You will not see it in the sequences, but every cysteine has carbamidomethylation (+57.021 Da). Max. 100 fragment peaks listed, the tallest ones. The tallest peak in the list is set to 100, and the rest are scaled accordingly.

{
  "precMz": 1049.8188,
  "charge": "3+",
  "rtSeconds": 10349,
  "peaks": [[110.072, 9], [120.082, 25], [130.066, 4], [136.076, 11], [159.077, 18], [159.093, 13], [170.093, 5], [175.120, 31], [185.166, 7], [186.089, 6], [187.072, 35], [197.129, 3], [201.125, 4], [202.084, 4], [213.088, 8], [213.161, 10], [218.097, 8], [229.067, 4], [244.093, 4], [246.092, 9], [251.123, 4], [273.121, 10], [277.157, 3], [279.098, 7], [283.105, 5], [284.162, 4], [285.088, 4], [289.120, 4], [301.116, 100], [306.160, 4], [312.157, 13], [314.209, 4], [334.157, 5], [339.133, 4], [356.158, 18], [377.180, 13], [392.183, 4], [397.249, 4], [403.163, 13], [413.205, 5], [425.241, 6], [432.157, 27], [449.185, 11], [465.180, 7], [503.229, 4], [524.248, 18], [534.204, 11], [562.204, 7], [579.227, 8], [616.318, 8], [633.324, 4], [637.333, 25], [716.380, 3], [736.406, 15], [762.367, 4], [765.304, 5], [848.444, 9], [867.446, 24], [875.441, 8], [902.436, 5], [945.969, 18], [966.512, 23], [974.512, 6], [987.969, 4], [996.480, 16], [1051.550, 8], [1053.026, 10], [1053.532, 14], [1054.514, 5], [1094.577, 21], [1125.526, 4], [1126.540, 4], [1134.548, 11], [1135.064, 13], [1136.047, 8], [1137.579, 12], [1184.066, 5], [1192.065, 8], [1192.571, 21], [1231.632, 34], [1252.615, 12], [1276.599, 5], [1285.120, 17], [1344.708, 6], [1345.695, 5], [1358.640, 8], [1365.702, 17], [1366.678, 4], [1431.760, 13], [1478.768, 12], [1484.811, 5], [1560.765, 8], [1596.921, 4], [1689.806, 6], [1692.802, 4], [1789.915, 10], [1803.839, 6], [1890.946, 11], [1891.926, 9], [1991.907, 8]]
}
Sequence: DANMFWDYLTSNEESIHQVMVLFSDR, probability 99%
Mass error: +7.4 ppm; Matched intensity: 71%; Bond coverage: 23 of 25; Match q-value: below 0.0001; From protein: Peroxisomal catalase (CAT1, O13289); Location: 156-181; Species: Candida albicans; Precursor neutral mass: 3146.435 Da; Residues the ladder does not order: D1-A2, S24-D25
Peak identities:
immonium H	110.07
immonium F	120.08
immonium Y	136.08
a2	159.08
immonium W	159.09
y1	175.12
internal-VL-CO	185.17
internal-AN	186.09
b2	187.07
internal-SI	201.13
internal-SN	202.08
internal-VL	213.16
internal-NM-CO	218.10
internal-NE	244.09
internal-NM	246.09
a3	273.12
internal-YL	277.16
internal-DY	279.10
b3-H2O	283.11
b3	301.12
internal-FW-CO	306.16
internal-FW	334.16
y3	377.18
internal-DYL	392.18
b4	432.16
internal-FWD	449.19
internal-WDY	465.18
y4	524.25
b5-NH3	562.20
b5	579.23
y10²⁺	616.32
y5	637.33
y12²⁺	716.38
y6	736.41
b6	765.30
y7	867.45
y15²⁺	902.44
y16²⁺	945.97
y8	966.51
y17-NH3²⁺	987.97
y17²⁺	996.48
y18²⁺	1053.03
y18²⁺ isotope	1053.53
y9	1094.58
y19²⁺	1134.55
y20²⁺	1192.07
y20²⁺ isotope	1192.57
y10	1231.63
y21-NH3²⁺	1276.60
y21²⁺	1285.12
y11	1344.71
y22²⁺	1358.64
y12	1431.76
y13	1560.77
y14	1689.81
y16	1890.95

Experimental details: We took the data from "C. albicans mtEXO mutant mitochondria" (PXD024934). Derived from Candida albicans. Enzymatic digestion was performed using trypsin. The instrument was LTQ Orbitrap Elite, and the fragmentation method was HCD.